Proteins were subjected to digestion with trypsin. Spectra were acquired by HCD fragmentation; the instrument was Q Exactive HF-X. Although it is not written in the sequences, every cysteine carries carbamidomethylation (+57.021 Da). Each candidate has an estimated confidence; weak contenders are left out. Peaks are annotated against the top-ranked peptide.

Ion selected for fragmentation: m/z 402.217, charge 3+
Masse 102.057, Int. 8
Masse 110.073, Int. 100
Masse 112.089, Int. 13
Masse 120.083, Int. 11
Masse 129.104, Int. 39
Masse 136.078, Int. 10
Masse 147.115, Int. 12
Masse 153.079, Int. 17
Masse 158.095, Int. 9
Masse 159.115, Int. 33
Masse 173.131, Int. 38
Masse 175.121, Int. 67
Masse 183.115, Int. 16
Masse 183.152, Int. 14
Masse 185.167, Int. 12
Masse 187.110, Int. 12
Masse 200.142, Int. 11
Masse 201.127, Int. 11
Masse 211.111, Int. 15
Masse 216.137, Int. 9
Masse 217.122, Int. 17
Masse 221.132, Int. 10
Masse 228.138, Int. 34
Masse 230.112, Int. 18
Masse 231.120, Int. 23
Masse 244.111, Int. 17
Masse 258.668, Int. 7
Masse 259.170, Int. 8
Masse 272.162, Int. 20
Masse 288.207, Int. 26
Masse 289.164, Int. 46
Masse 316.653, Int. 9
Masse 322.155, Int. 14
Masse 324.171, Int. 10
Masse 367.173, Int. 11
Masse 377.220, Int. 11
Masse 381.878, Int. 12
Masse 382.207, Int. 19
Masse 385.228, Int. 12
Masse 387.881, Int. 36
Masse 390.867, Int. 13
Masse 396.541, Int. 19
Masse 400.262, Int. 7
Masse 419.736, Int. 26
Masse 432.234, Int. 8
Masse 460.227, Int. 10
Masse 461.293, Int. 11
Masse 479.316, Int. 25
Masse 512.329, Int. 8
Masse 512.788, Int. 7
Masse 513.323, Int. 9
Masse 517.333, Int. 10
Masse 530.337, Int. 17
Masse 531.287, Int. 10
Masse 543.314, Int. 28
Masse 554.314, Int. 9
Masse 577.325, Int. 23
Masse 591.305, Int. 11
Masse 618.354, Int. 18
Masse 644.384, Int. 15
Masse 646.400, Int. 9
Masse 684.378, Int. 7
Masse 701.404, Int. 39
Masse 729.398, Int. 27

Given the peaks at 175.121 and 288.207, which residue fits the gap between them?
The gap comes to 113.086. The residue that fits is leucine or isoleucine (L/I), residue mass 113.084.

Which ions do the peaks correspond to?
y1 at 175.121, y2 at 288.207, y4 at 530.337, y5 at 644.384, y6 at 701.404, y7 2+ at 419.736, y9 2+ at 512.788, b3 at 367.173, y1-NH3 at 158.095, y4-H2O at 512.329, y6-NH3 at 684.378, a1 at 153.079, precursor-NH3 3+ at 396.541, int SVH at 324.171, imm. E at 102.057, imm. H at 110.073, imm. R-NH3 at 112.089

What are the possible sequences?
(carb)-HSVHGNELLR, probability 0.85